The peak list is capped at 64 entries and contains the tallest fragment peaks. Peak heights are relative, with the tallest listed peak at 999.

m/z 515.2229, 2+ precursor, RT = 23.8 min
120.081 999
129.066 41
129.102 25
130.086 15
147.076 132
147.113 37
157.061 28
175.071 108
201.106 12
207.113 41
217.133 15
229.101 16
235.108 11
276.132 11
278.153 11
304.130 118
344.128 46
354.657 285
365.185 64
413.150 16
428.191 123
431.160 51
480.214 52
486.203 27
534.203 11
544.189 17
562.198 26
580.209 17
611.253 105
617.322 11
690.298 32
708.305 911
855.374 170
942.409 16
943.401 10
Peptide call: SSFPMDSMK
Estimated confidence: 99%
Modifications: none | Share of listed intensity explained: 95% | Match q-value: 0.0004 | Measured neutral mass: 1028.431 Da
Assigned peaks:
  120.081 Imm-F
  129.102 y1-H2O
  130.086 y1-NH3
  147.076 a2
  147.113 y1
  157.061 b2-H2O
  175.071 b2
  201.106 int(PM-CO)
  207.113 int(SF-CO)
  229.101 int(PM)
  235.108 int(SF)
  278.153 y2
  304.130 b3-H2O
  344.128 int(PMD)
  354.657 y6++
  365.185 y3
  428.191 y7++
  431.160 int(PMDS)
  480.214 y4
  562.198 int(PMDSM)
  611.253 y5
  690.298 y6-H2O
  708.305 y6
  855.374 y7
  942.409 y8

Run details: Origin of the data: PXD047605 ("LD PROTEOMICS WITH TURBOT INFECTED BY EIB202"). The origin of the sample is Scophthalmus maximus. Sample conditions: material: liver lipid droplets; time: 48 hours post-injection; treatment: PBS injection (control). The digesting enzyme was trypsin. Fragment spectra were generated by HCD and measured on Q Exactive HF.